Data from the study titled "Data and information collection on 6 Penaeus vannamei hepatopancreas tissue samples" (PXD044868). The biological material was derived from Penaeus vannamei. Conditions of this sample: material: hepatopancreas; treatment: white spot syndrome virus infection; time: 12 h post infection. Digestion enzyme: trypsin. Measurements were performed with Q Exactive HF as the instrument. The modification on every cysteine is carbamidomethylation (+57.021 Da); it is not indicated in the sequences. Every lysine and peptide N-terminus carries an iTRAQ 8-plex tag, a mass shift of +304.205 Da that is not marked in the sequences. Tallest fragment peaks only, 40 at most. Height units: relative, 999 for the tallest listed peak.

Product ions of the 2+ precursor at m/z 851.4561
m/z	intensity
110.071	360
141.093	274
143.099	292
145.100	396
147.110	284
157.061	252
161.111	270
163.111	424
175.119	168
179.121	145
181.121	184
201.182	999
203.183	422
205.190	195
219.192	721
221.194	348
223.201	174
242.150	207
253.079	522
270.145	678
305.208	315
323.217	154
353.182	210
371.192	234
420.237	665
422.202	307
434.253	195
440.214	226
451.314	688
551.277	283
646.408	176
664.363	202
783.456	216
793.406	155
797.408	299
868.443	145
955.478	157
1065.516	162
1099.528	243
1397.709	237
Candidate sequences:
1. DMIESGQWK - secure
Calculated monoisotopic mass: 1700.9017 Da
Backbone bonds with an ion: 6 of 8
Order not fixed by the main ion series: S5-Q7
Annotated peaks:
110.071	360	n/a
141.093	274	n/a
143.099	292	n/a
145.100	396	n/a
147.110	284	n/a
157.061	252	n/a
161.111	270	n/a
163.111	424	n/a
175.119	168	n/a
179.121	145	n/a
181.121	184	n/a
201.182	999	n/a
203.183	422	n/a
205.190	195	n/a
219.192	721	n/a
221.194	348	n/a
223.201	174	n/a
242.150	207	n/a
253.079	522	n/a
270.145	678	n/a
305.208	315	n/a
323.217	154	n/a
353.182	210	n/a
371.192	234	n/a
420.237	665	b(1)
422.202	307	n/a
434.253	195	n/a
440.214	226	n/a
451.314	688	y(1)
551.277	283	b(2)
646.408	176	n/a
664.363	202	b(3)
783.456	216	n/a
793.406	155	b(4)
797.408	299	n/a
868.443	145	n/a
955.478	157	n/a
1065.516	162	b(7)
1099.528	243	n/a
1397.709	237	n/a